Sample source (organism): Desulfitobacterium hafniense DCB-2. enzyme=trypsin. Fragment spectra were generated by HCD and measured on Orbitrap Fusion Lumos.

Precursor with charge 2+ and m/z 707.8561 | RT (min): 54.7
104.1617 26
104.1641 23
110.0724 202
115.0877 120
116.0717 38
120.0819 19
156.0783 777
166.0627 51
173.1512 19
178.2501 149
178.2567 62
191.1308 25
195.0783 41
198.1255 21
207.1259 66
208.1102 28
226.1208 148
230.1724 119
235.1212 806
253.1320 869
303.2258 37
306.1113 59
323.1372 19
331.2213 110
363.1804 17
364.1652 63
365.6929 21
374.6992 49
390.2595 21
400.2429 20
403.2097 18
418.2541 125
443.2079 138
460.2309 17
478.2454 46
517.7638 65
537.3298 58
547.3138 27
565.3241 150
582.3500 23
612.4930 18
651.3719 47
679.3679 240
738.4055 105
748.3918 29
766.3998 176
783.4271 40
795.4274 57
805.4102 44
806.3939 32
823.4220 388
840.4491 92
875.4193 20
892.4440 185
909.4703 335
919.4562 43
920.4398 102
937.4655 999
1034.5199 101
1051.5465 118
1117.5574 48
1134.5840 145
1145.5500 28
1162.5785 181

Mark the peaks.
156.0783 y1+ +H, 253.1320 y2+ +P, 478.2454 y4+ +PQ, 331.2213 b1+ +[TMT6plex]-T, 418.2541 b2+ +S, 565.3241 b3+ +F, 679.3679 b4+ +N, 766.3998 b5+ +S, 823.4220 b6+ +G, 937.4655 b7+ +N, 1034.5199 b8+ +P, 1162.5785 b9+ +Q, 235.1212 y2-H2O+, 363.1804 y3-H2O+, 364.1652 y3-NH3+, 400.2429 b2-H2O+, 547.3138 b3-H2O+, 748.3918 b5-H2O+, 805.4102 b6-H2O+, 806.3939 b6-NH3+, 919.4562 b7-H2O+, 920.4398 b7-NH3+, 1145.5500 b9-NH3+, 303.2258 a1+, 390.2595 a2+, 537.3298 a3+, 651.3719 a4+, 738.4055 a5+, 795.4274 a6+, 909.4703 a7+, 1134.5840 a9+, 198.1255 int PQ-CO, 226.1208 int PQ, 110.0724 imm H, 120.0819 imm F, 230.1724 tag ion

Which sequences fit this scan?
1. [TMT6plex]-TSFNSGNPQPH (confident)

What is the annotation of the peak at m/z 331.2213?
You are looking at b1+ at m/z 331.2213, which corresponds to the first residue (T), charge 1+.

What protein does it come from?
Oligoendopeptidase, M3 family (Dhaf_2943, B8FYP3), residues 271 to 281.

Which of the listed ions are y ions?
y1, y2 and y4.